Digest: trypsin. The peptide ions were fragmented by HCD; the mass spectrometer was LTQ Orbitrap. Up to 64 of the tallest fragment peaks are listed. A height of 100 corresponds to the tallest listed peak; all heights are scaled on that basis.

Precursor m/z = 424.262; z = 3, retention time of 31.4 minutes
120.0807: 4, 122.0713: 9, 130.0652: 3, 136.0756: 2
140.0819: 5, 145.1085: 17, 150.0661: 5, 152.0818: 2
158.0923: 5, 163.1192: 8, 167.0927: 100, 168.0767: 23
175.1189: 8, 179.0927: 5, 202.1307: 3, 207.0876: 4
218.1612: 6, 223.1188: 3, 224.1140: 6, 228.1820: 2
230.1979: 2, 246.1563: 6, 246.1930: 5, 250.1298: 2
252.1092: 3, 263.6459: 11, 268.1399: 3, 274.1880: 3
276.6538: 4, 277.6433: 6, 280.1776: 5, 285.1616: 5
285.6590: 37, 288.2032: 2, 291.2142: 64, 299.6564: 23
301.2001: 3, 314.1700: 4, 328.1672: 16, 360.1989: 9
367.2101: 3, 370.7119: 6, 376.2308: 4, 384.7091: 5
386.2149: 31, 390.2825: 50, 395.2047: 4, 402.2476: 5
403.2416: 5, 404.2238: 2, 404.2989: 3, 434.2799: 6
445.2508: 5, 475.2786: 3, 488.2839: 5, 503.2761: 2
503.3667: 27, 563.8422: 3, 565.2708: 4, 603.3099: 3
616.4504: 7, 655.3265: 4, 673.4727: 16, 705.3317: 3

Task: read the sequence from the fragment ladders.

With m/z 424.262 and charge 3+, the precursor has a neutral mass of 1269.764 Da.

The y series goes from the C-terminus, and its starting value is water plus a proton (19.018):
y1 291.2142: +272.1964 = K(+144.10)
y2 390.2825: +99.0683 = V
y3 503.3667: +113.0842 = L/I
y4 616.4504: +113.0837 = L/I
y5 673.4727: +57.0223 = G
From the final y ion to the whole peptide (MH+): 597.30 = an open gap

b series, N-terminal end first, starting from the mass of a proton (1.007):
b1 246.1563: +245.1490 = T with the terminal +144.10
b3 404.2238: +158.0675 = perhaps A + S, or G + T (order unknown)
b5 655.3265: +251.1027 = perhaps H + N (order unknown)

Given the precursor mass, the b ion at 404.2238 and the y ion at 673.4727 break bonds that are 194.08 apart: H(+57.02)

That gives (itraq4)-T[158.0675 Da]H(cam)GLLVK(itraq4); these steps do not settle the rest. Each L may be isoleucine.

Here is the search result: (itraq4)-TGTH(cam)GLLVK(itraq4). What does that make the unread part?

GT weighs 158.069, for the gap of 158.0675.
Its calculated mass is 1269.765 Da, and the precursor gives 1269.764.

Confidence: 0.90
What each peak is: 145.11 [tag ion], 218.16 [a1], 224.11 [internal H(cam)G-28], 246.16 [b1], 252.11 [internal H(cam)G], 274.19 [y1-17], 291.21 [y1], 299.66 [b4^2], 328.17 [b5^2], 376.23 [a3], 384.71 [b6^2], 386.21 [b3-18], 390.28 [y2], 404.22 [b3], 434.28 [y6^2], 503.37 [y3], 616.45 [y4], 655.33 [b5], 673.47 [y5]